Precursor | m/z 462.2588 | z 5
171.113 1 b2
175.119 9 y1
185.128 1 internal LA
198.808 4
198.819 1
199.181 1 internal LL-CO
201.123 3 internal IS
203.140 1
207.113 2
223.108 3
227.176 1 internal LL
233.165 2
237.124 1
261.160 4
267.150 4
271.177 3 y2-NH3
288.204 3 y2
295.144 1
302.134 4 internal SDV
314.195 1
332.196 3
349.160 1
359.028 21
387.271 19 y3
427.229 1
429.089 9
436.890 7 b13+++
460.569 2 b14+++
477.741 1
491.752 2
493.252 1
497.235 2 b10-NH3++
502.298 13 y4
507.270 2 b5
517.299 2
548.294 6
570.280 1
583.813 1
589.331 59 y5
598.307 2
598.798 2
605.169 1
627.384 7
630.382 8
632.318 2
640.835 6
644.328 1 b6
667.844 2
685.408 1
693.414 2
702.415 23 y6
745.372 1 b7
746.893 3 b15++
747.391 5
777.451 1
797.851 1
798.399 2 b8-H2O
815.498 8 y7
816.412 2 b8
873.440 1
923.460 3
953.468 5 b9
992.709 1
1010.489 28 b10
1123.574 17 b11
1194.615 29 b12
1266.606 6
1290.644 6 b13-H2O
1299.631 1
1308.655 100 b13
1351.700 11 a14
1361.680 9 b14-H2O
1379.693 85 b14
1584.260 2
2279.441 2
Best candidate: IGAQHHTAHGLANALLISDVIR [0.99]
Mods: none; Theoretical neutral mass: 2306.2607 Da; Precursor mass error: -1.4 ppm; Bonds covered: 18 of 21; Source protein: Aldehyde-alcohol dehydrogenase (adhE, A0A0B7H3C5); Residues the ladder does not order: I1-G2, A3-H5

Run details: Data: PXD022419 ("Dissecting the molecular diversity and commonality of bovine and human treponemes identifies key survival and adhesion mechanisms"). Peptides were generated by digestion with trypsin. The instrument was Q Exactive.